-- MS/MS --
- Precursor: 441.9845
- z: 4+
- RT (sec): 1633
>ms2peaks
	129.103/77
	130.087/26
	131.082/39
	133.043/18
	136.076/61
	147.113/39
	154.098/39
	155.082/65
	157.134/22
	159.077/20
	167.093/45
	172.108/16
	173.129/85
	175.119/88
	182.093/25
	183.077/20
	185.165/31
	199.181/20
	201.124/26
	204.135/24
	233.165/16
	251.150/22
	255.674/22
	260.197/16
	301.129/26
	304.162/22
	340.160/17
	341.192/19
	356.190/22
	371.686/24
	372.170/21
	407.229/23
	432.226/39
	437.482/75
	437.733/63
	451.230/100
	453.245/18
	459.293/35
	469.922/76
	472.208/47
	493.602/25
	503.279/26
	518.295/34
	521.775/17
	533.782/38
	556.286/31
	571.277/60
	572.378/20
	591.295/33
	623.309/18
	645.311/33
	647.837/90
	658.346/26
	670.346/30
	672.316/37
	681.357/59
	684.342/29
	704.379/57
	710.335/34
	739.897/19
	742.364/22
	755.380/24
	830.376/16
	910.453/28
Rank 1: QASALIDRPAPH[Carbamidomethyl]FER - probable, 90%
PTMs: carbamidomethylation on H12
Molecular formula: C77H121N25O23
Calculated mass: 1763.9067 Da
Mass error: +1.2 ppm
Intensity explained: 48%
Bond coverage: 11 of 14
Organism: Homo sapiens
Stretches of unproven order: Q1-S3, P9-A10
What each peak is:
| m/z | ion |
|---|---|
| 131.08 | internal AS-CO |
| 159.08 | internal AS |
| 172.11 | a2 |
| 175.12 | y1 |
| 182.09 | b2-H2O |
| 183.08 | b2-NH3 |
| 304.16 | y2 |
| 340.16 | b4-H2O |
| 356.19 | y8 3+ |
| 371.69 | y5 2+ |
| 432.23 | y10 3+ |
| 437.48 | parent-H2O 4+ |
| 437.73 | parent-NH3 4+ |
| 451.23 | y3 |
| 453.25 | b5-H2O |
| 469.92 | y11 3+ |
| 493.60 | y12 3+ |
| 503.28 | b10-H2O 2+ |
| 533.78 | y8 2+ |
| 591.30 | y9 2+ |
| 645.31 | y4 |
| 647.84 | y10 2+ |
| 681.36 | b7-H2O |
| 704.38 | y11 2+ |
| 739.90 | y12 2+ |
| 742.36 | y5 |
| 910.45 | y7 |

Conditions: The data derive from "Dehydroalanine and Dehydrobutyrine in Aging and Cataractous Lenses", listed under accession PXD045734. Source species: Homo sapiens. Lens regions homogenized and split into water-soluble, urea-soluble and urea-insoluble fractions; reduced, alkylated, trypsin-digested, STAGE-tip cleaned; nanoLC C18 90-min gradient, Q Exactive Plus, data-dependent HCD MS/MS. The sample: material: lens fiber cells; extract: urea-insoluble fraction. Digest: trypsin. Fragmentation: HCD.